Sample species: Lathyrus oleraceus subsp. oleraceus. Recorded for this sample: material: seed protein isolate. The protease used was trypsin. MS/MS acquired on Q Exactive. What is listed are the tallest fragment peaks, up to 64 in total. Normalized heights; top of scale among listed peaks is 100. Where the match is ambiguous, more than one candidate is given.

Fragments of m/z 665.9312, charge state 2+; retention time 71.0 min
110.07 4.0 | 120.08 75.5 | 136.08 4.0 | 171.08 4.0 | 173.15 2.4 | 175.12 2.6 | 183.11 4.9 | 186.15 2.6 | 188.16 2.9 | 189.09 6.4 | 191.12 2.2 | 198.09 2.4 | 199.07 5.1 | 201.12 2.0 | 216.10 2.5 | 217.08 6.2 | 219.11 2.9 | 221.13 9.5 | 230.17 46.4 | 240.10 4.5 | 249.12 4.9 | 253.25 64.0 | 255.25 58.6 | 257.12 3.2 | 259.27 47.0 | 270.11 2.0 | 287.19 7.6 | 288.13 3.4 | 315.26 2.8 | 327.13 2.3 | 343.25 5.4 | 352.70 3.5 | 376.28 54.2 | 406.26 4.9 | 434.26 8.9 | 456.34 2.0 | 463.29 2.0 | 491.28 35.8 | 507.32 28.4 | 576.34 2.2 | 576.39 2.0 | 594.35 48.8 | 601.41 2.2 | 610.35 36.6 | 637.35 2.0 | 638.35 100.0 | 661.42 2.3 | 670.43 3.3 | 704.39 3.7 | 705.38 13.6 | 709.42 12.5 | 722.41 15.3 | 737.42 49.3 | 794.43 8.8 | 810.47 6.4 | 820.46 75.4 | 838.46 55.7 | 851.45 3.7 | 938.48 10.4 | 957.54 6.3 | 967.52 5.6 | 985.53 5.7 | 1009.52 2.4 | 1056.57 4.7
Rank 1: (+229.16)-LIVDVWK(+229.16) (fair, 80%); (+229.16)-LVLDEK(+229.16)R (speculative, 5%)
Fragment assignments (top candidate):
cleaved tag: 230.17
a1: 315.26
b1: 343.25
y1: 376.28
b2: 456.34
y3: 661.42
b4: 670.43
Likely also present: (+229.16)-GFGFVTFASEQSMK(+229.16)/3 at m/z 665.35, with b2 434.26, b3 491.28, y2 507.32, y3 594.35, b4 638.35, y4 722.41, b5 737.42, b6 838.46, y5 851.45, y6 938.48, b7 985.53, y7 1009.52, b8 1056.57